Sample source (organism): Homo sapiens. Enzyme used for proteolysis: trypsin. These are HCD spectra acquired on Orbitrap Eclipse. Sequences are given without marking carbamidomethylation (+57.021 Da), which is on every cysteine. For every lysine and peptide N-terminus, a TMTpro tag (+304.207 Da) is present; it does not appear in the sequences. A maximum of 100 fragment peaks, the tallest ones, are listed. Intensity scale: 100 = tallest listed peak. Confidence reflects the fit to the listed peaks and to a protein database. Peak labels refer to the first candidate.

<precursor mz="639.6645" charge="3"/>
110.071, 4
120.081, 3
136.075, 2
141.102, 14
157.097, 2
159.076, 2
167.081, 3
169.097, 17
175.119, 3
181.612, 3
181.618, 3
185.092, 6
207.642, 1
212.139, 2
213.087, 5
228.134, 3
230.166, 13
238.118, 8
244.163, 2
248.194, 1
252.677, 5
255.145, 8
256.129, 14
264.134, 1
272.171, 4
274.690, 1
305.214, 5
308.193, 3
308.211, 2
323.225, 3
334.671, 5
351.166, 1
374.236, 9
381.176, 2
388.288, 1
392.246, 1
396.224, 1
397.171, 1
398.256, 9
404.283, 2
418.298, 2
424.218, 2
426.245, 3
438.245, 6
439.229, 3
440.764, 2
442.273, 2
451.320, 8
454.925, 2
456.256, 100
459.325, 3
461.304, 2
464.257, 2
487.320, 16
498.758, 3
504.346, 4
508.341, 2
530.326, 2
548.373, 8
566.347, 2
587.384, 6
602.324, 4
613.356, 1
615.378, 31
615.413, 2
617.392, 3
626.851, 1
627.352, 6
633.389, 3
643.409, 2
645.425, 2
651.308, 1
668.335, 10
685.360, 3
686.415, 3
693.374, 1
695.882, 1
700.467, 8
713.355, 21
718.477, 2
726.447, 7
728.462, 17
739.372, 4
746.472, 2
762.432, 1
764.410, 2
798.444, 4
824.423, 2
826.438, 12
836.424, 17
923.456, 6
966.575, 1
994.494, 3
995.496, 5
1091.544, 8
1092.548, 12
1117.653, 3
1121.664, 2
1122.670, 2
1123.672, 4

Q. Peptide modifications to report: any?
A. Reportable modification: yes; phosphorylation on S1.

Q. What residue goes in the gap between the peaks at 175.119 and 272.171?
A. The interval measures 97.052 and matches proline (P), residue mass 97.053.

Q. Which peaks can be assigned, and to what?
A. y1 (175.12); y2 (272.17); y4 (456.26); y6 (668.34); y6(2+) (334.67); y7 (739.37); y8 (836.42); y9 (923.46); y10 (994.49); y11 (1091.54); b3 (713.36); b4 (826.44); y2-NH3 (255.15); y4-H2O (438.25); y4-NH3 (439.23); y6-NH3 (651.31); b2-H3PO4 (487.32); b3-H3PO4 (615.38); b4-H3PO4 (728.46); a3 (685.36); a4 (798.44); PA-CO internal (141.10); SP-CO internal (157.10); AS internal (159.08); SP-H2O internal (167.08); PA internal (169.10); SP internal (185.09); PD internal (213.09); PAS-H2O internal (238.12); PAS internal (256.13); PAPD internal (381.18); PDPS internal (397.17); PASPA internal (424.22); cleaved tag (305.21)

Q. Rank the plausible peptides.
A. S[Phospho]LQLPASPAPDPSPR (99%)